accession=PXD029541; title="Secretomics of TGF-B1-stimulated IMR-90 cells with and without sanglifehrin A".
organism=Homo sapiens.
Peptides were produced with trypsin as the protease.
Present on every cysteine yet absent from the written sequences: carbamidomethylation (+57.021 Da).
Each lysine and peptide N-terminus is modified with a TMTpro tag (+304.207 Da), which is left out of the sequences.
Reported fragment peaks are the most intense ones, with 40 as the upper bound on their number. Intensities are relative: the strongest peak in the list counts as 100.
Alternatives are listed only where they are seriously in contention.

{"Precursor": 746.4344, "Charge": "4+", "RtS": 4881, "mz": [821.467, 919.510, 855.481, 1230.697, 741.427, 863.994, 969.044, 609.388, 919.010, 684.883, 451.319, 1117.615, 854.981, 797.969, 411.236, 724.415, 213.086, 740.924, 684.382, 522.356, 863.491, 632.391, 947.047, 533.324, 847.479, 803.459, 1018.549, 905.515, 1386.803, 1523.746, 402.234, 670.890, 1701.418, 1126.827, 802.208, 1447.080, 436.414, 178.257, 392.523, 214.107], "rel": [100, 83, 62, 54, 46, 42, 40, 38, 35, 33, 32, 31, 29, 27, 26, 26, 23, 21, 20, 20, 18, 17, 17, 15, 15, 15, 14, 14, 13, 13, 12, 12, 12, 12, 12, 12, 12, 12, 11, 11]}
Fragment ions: 451.319 is y1 +K | 522.356 is y2 +A | 609.388 is y3 +S | 724.415 is y4 +D | 821.467 is y5 +P | 411.236 is y5(2+) | 533.324 is b2 +DI | 632.391 is b3 +V | 847.479 is b5 +TN | 1018.549 is b7 +NG | 1117.615 is b8 +V | 1230.697 is b9 +I | 684.382 is b10(2+) +H | 740.924 is b11(2+) +L | 854.981 is b13(2+) +ID | 919.010 is b14(2+) +Q | 803.459 is y5-H2O | 402.234 is y5-H2O(2+) | 213.086 is internal PD | 684.883 is b10(2+) iso1
Hits:
- DIVTNNGVIHLIDQVLIPDSAK	confident, 99%
PTMs: only the fixed ones
Precursor mass error: +1.3 ppm
Bonds covered: 15 of 21
Protein: Periostin (POSTN, Q15063)
Taxon: Homo sapiens